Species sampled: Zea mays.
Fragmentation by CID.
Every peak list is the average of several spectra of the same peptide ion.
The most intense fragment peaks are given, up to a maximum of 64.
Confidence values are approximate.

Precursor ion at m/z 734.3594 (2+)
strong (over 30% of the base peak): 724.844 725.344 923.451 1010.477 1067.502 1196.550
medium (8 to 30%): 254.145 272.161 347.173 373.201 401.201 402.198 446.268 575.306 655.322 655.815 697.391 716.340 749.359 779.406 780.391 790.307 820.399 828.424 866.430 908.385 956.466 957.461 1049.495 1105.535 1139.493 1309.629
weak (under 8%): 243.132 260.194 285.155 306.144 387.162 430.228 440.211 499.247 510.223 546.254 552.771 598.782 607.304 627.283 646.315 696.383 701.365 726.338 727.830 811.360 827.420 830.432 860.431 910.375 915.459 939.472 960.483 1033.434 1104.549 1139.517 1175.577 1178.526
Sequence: GTLEGSGSGFEWLK (99%)
Modified residues: none; Molecular formula: C66H98N16O22
Ions assigned: {"int(LE)": 243.132, "b(3)-H2O": 254.145, "y(2)": 260.194, "b(3)": 272.161, "a(4)": 373.201, "b(4)": 401.201, "b(5)-H2O": 440.211, "y(3)": 446.268, "y(4)": 575.306, "y(11)^2+": 598.782, "y(12)-H2O^2+": 646.315, "y(12)^2+": 655.322, "y(12)^2+ M+1": 655.815, "precursor-H2O^2+": 725.344, "y(6)": 779.406, "y(7)": 866.430, "y(8)": 923.451, "y(9)": 1010.477, "y(10)-H2O": 1049.495, "y(10)": 1067.502, "y(11)-H2O": 1178.526, "y(11)": 1196.550, "y(12)": 1309.629}